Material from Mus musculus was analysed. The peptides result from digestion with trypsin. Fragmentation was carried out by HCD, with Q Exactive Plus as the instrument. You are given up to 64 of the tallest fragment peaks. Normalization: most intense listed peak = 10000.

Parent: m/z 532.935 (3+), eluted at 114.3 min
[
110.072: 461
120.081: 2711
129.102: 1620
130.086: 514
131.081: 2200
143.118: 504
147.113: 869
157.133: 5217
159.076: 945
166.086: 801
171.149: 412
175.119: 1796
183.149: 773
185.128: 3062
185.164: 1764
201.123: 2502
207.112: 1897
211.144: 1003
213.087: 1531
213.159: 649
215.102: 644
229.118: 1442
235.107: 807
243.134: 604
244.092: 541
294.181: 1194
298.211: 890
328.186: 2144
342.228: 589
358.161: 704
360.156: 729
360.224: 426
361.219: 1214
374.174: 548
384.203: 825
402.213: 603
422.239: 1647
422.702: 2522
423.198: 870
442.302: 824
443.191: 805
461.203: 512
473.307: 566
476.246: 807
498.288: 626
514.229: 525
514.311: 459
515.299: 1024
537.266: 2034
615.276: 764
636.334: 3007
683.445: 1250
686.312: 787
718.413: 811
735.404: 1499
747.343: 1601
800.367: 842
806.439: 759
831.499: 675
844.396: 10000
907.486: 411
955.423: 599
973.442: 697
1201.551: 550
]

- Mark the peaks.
  147.113 y1 +K | 294.181 y2 +F | 422.239 y4 +GA | 537.266 y5 +D | 636.334 y6 +V | 735.404 y7 +V | 806.439 y8 +A | 907.486 y9 +T | 159.076 b2 +SA | 129.102 y1-H2O | 130.086 y1-NH3 | 131.081 a2 | 244.092 internal-DGA | 360.156 internal-PDF | 461.203 internal-PDFT | 120.081 imm. F

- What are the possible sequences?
  SAPDFTATAVVDGAFK
Match probability: 99%

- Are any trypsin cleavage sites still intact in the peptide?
  None were missed.

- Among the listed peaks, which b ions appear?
  b2.

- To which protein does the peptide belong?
  Peroxiredoxin-2 (Prdx2, Q61171), residues 11 to 26.